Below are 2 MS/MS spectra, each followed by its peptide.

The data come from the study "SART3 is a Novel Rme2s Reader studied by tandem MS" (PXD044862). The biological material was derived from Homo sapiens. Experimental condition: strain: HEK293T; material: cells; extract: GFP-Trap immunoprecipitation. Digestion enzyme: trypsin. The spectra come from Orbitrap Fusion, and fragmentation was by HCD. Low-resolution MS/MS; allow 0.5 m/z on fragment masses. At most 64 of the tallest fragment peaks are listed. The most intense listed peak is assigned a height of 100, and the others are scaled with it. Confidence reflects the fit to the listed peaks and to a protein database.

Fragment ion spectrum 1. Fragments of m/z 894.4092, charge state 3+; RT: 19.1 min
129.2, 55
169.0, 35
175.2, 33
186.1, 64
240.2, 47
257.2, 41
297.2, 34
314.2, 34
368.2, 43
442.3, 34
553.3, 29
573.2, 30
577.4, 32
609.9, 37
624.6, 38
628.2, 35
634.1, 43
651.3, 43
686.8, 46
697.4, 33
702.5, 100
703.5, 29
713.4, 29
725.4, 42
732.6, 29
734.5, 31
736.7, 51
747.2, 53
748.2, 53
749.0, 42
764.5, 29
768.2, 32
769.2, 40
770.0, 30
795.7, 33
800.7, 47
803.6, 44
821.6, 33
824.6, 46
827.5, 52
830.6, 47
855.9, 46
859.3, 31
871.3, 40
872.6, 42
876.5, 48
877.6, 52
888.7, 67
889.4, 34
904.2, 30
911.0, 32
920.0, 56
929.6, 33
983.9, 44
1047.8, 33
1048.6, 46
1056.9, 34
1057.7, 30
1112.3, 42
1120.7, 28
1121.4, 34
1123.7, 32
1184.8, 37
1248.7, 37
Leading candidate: GQQQQQQQQGAVGHGYYM[Oxidation]AGGTSQK (0.90)
Bond coverage: 9 of 24 | Source protein: Angiomotin-like protein 1 (AMOTL1, Q8IY63) | Residues: 203-227 | Observed mass: 2680.206 Da
Fragment ions: b2+ 186.1; y2-H2O+ 257.2; b3+ 314.2; b4+ 442.3; b5-NH3+ 553.3; y6+ 577.4; y13++ 686.8; y14++ 736.7; y16++ 800.7; p-H2O+++ 888.7; y20++ 1056.9; y21++ 1120.7; y10+ 1121.4; y22++ 1184.8; y23++ 1248.7

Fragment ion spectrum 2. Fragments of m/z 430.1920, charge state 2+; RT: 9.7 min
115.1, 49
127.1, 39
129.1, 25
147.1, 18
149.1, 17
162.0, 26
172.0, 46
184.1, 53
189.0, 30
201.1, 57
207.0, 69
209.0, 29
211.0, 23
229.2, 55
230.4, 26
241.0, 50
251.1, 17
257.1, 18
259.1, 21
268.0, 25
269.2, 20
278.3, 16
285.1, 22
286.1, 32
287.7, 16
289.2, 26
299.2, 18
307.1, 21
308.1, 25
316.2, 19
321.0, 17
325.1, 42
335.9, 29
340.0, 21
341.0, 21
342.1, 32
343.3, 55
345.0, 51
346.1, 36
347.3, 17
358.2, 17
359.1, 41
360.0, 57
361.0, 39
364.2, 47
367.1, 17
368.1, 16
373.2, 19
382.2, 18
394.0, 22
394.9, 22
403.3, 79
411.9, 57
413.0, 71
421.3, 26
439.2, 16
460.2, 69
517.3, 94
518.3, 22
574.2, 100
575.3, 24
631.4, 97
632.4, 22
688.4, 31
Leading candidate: GGGGGGGGGGGGR (0.99)
Bond coverage: 8 of 12 | Observed mass: 858.369 Da
Fragment ions: b2+ 115.1; b3+ 172.0; b4-H2O+ 211.0; b4+ 229.2; y7++ 259.1; b5-H2O+ 268.0; b5+ 286.1; y8++ 287.7; y3+ 289.2; y9++ 316.2; b6+ 343.3; y10++ 345.0; y11++ 373.2; b7-H2O+ 382.2; y5+ 403.3; p-H2O++ 421.3; b8-H2O+ 439.2; y6+ 460.2; y7+ 517.3; y7+ M+1 518.3; y8+ 574.2; y8+ M+1 575.3; y9+ 631.4; y9+ M+1 632.4; y10+ 688.4